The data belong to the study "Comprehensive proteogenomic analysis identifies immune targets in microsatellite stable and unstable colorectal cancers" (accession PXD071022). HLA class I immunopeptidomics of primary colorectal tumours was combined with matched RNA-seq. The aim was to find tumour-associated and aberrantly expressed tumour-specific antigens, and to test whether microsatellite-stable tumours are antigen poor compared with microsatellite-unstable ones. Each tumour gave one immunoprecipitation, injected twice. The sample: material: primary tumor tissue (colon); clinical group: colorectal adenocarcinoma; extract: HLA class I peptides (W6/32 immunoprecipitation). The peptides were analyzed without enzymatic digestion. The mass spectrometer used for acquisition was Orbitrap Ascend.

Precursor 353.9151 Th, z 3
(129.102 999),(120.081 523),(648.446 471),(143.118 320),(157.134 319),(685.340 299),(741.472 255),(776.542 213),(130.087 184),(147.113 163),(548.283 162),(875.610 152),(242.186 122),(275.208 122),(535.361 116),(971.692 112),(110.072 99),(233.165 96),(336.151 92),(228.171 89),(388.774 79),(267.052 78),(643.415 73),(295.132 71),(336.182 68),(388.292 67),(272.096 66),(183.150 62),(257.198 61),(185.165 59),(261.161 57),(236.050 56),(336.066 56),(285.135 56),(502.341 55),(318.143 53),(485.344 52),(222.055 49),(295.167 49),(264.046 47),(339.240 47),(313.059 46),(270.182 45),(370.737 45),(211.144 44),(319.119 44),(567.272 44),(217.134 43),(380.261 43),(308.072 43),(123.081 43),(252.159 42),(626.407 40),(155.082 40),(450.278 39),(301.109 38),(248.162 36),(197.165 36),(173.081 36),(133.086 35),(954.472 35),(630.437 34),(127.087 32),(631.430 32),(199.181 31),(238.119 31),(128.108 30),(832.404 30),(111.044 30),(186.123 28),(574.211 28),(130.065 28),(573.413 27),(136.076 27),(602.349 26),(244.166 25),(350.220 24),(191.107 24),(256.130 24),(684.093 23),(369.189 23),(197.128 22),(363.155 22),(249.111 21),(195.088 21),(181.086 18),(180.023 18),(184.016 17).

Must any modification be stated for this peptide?
No, none.

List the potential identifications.
AIVKLFLKK
Posterior probability: 99%
Competing matches: nothing close

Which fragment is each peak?
147.113 -> y1 +K, 275.208 -> y2 +K, 388.292 -> y3 +L, 535.361 -> y4 +F, 648.446 -> y5 +L, 776.542 -> y6 +K, 388.774 -> y6^2+, 875.610 -> y7 +V, 129.102 -> y1-18, 130.087 -> y1-17, 257.198 -> y2-18, 380.261 -> y6-17^2+, 157.134 -> a2, 502.341 -> int(KLFL), 120.081 -> imm. F

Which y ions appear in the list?
y1, y2, y3, y4, y5, y6 and y7.

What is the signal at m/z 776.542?
Assignment for m/z 776.542: y6, i.e. the last 6 residues (KLFLKK), charge 1+.

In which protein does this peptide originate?
AP-1 complex subunit beta-1 (AP1B1, Q10567), residues 487 to 495 (shared; other genes: 1).

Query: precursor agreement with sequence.
From the calculated m/z, 353.9145, an error of +1.8 ppm follows.